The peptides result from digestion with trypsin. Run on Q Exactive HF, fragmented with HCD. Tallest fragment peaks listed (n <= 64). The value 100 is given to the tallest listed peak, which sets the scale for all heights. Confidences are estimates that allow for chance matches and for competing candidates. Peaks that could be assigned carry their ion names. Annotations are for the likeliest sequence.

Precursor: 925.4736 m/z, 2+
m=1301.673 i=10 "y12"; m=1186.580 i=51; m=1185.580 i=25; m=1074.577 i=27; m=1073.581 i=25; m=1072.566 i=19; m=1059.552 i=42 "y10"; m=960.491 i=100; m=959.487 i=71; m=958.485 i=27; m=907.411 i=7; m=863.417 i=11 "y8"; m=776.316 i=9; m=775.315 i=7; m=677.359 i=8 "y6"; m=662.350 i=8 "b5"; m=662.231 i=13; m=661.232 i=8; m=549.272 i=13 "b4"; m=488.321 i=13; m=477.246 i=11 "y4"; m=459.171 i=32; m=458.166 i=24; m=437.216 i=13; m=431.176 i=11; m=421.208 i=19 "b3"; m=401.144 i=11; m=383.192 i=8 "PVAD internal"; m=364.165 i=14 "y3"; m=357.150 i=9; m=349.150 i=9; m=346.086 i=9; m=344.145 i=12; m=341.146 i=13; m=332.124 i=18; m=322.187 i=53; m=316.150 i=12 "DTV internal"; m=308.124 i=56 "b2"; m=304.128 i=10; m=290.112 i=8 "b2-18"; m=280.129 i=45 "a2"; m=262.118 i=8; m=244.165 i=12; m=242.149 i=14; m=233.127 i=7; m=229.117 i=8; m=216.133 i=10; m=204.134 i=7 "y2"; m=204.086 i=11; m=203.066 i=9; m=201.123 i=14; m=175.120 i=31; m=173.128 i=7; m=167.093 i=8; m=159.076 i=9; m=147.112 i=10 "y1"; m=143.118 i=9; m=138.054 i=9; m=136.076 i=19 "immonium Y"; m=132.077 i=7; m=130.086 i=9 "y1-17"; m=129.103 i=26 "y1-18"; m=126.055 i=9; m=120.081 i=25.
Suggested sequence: (+57.02)-SYIQLEPVADTVIC(+57.02)GK
Probability correct: 75%